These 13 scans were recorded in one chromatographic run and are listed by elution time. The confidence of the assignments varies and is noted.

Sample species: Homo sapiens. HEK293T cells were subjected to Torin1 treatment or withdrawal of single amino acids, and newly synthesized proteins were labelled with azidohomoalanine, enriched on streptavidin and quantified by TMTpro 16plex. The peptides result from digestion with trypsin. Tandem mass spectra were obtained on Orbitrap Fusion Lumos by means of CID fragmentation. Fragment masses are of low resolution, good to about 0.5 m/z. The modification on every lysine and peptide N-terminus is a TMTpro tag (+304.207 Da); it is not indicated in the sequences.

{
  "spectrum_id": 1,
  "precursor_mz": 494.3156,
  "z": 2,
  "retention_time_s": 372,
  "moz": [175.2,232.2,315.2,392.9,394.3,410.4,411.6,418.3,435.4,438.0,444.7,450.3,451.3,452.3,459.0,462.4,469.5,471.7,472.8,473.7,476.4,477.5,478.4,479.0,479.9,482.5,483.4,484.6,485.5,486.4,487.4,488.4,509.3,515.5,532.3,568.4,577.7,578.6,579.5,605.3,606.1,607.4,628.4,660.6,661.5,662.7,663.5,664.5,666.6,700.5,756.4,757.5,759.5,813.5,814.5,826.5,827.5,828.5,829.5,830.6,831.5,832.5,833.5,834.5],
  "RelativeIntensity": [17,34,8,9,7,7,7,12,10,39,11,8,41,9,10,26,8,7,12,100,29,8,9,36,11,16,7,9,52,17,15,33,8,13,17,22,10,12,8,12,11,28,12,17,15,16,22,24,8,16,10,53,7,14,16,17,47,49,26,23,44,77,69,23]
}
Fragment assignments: no ion series assigned
Rank 1: unknown

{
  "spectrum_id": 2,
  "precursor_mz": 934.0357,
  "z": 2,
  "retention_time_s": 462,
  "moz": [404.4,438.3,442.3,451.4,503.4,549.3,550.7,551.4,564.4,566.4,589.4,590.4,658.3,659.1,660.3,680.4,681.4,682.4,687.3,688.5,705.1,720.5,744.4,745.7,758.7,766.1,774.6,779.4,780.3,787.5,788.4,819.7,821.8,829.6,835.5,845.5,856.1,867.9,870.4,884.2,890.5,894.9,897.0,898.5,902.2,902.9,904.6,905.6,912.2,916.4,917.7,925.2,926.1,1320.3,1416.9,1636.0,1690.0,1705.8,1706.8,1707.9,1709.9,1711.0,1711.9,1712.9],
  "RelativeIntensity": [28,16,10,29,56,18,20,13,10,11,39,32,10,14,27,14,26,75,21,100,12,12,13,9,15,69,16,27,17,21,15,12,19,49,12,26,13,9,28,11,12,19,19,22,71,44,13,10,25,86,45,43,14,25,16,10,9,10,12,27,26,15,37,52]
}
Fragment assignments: no ion series assigned
Rank 1: not identified

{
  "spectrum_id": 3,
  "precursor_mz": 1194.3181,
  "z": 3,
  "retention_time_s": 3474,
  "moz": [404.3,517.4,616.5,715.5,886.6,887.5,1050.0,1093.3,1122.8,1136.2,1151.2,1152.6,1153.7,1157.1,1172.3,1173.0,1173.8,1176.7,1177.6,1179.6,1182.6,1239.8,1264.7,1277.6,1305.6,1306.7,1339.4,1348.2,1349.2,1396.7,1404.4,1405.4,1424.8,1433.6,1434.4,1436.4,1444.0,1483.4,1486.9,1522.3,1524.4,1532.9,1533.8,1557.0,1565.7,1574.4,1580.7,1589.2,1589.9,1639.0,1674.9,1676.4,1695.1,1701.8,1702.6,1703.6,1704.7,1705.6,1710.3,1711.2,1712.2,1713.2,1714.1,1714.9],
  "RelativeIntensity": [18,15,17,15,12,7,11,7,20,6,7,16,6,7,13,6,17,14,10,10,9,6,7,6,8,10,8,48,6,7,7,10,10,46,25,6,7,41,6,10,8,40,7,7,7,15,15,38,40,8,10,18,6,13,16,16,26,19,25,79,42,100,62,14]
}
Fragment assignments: {"y(5)++": 404.3, "y(6)+ +K": 1239.8, "y(22)++": 1522.3, "b(16)++": 1050.0, "b(20)++": 1436.4, "b(21)++ +T": 1486.9}
Rank 1: M[Oxidation]STINEAVLFEDMIALNEKPTTGK 0.35; alternatively MSTINEAVLFEDM[Oxidation]IALNEKPTTGK 0.05
These differ only in where the modification sits.

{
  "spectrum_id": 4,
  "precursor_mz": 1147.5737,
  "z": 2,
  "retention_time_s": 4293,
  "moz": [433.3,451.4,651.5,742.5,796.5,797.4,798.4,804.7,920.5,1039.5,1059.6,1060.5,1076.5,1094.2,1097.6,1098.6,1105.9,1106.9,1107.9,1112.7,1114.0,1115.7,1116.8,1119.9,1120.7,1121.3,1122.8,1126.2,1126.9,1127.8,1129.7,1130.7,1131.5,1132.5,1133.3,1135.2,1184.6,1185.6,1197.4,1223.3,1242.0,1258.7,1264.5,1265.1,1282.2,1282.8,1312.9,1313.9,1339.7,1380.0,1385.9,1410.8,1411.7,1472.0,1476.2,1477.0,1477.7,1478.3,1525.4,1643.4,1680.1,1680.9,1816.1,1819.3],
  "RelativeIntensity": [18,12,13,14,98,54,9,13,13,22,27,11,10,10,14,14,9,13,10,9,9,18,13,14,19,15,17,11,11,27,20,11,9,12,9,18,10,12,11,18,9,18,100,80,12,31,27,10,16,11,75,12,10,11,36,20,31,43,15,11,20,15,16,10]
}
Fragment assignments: no ion series assigned
Rank 1: none found

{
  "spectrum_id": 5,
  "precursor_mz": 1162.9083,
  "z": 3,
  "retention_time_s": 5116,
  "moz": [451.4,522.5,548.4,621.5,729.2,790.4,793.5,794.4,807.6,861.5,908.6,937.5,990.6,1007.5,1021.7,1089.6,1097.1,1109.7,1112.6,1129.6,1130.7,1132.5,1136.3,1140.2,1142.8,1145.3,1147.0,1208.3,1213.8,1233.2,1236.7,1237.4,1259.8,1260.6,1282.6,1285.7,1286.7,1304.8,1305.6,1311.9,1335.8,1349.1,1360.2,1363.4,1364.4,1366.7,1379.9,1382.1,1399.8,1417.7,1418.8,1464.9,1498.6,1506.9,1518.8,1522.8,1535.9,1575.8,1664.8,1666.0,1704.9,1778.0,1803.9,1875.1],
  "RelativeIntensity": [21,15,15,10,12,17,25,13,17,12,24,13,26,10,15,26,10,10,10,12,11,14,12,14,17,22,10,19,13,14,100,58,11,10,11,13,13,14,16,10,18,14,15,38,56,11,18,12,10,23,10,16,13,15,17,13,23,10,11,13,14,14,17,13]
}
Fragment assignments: no ion series assigned
Rank 1: no peptide assigned

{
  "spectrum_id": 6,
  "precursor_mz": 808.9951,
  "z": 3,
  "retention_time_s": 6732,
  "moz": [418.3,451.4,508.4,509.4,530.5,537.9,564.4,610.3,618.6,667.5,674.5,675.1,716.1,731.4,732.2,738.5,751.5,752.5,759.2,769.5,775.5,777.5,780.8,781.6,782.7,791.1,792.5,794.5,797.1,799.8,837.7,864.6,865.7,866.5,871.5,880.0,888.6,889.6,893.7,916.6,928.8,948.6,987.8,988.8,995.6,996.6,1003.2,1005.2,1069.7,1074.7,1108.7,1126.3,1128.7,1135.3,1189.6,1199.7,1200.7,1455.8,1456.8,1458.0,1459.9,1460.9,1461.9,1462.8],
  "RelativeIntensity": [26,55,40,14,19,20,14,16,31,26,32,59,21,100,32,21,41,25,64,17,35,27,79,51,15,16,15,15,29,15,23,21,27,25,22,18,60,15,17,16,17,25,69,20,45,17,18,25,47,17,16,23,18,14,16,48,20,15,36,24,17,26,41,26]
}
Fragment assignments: no ion series assigned
Rank 1: none found

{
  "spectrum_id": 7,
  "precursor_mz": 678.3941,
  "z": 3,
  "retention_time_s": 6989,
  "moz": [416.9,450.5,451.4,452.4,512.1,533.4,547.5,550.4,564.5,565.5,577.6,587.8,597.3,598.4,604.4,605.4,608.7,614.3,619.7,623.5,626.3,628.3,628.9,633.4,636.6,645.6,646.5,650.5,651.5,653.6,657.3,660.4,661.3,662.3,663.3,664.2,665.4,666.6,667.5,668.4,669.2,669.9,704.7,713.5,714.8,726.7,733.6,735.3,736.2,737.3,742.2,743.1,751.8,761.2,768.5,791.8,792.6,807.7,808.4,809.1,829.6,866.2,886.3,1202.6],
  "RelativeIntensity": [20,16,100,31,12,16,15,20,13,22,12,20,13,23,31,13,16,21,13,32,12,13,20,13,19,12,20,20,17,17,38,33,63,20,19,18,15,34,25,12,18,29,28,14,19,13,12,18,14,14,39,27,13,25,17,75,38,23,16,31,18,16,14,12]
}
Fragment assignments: no ion series assigned
Rank 1: unknown

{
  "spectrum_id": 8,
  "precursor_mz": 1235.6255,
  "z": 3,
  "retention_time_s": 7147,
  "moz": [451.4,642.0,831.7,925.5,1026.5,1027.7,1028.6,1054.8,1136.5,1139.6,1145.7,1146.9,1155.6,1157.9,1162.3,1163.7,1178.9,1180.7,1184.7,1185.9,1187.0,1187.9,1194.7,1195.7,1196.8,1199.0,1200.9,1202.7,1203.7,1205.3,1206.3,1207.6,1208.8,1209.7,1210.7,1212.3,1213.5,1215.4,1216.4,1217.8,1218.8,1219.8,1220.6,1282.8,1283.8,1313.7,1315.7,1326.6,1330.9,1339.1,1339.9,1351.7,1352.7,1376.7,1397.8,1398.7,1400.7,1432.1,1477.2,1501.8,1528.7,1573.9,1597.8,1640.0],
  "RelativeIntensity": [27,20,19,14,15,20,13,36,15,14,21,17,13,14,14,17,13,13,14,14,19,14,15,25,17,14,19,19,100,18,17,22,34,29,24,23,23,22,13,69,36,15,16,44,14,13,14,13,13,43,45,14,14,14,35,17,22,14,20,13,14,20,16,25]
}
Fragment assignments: {"y(1)+ +K": 451.4, "y(8)+": 1185.9, "y(9)+ +P": 1282.8, "y(9)++": 642.0, "y(10)+ +D": 1397.8, "y(12)+ +SI": 1597.8, "b(8)+": 1203.7, "b(15)++": 1054.8, "b(18)++ +SID": 1212.3, "b(17)-H2O++": 1145.7, "b(21)-H2O++": 1315.7, "y(9)+ isotope": 1283.8, "y(10)+ isotope": 1398.7}
Rank 1: SLQNNQDVSFENIQWSIDPGADLSQYK 0.60

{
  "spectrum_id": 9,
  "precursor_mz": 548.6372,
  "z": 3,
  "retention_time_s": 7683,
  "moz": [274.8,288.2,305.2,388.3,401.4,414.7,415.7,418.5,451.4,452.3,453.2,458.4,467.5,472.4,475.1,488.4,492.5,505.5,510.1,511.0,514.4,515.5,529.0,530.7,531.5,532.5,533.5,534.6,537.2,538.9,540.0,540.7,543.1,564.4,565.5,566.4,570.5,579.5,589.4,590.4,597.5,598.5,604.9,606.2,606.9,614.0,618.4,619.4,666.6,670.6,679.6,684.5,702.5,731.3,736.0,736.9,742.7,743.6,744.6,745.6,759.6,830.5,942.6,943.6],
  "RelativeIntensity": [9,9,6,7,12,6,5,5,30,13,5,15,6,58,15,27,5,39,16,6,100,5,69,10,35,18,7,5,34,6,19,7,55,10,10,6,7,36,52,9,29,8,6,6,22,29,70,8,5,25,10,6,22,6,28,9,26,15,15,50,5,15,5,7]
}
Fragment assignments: no ion series assigned
Rank 1: no confident match

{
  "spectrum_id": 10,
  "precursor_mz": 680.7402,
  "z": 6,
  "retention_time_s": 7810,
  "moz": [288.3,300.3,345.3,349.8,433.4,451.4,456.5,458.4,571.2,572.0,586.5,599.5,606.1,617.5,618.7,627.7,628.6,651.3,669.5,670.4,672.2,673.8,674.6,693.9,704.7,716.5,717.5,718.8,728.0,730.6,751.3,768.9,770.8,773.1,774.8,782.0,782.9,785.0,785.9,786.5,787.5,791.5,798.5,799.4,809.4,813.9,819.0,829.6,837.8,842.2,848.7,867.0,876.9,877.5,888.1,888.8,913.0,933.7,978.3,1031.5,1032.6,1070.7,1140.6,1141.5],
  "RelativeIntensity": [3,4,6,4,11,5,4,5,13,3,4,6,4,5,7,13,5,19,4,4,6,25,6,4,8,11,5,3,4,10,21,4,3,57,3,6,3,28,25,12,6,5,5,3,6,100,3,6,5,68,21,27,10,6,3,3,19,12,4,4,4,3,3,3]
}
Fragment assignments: no ion series assigned
Rank 1: no peptide assigned

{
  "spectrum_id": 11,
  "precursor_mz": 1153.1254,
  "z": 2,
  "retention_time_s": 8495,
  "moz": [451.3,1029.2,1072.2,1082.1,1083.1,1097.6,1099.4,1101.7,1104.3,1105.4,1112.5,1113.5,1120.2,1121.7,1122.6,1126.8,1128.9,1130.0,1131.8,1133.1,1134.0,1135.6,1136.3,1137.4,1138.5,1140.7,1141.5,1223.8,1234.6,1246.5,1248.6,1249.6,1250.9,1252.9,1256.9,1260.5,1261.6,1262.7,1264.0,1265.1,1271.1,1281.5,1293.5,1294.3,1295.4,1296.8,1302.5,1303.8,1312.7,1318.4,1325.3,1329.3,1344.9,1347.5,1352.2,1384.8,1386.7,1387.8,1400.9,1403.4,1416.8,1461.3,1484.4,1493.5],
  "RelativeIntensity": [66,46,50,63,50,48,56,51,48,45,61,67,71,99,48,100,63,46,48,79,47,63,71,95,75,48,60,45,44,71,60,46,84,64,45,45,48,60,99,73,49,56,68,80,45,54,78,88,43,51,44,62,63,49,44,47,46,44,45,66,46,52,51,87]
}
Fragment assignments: no ion series assigned
Rank 1: unassigned

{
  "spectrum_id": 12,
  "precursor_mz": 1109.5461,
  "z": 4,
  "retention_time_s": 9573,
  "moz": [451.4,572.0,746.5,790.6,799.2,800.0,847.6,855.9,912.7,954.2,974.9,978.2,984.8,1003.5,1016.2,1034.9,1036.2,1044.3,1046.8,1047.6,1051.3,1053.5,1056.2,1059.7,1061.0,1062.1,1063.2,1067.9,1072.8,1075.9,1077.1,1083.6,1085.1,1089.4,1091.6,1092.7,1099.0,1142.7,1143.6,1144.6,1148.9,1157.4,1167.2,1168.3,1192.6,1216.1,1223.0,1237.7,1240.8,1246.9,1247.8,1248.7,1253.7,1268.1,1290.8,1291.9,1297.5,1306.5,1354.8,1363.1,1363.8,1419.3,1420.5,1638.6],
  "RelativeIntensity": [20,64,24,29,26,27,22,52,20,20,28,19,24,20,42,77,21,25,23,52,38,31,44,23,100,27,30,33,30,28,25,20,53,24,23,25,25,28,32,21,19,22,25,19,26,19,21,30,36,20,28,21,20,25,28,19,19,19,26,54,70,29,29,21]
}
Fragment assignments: no ion series assigned
Rank 1: not identified

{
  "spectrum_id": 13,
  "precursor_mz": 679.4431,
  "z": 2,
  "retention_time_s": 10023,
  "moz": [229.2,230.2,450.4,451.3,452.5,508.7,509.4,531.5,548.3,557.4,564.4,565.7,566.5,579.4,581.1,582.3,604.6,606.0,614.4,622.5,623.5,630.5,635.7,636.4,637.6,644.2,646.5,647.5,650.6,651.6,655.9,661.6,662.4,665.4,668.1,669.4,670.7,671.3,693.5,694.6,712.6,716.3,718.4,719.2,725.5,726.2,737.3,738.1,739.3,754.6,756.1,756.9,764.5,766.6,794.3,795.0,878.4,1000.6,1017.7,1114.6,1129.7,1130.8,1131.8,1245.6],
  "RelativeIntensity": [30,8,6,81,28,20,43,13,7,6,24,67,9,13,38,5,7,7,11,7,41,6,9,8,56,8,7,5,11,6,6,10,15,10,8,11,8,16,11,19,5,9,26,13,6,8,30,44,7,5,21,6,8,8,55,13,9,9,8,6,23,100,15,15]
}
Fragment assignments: no ion series assigned
Rank 1: unknown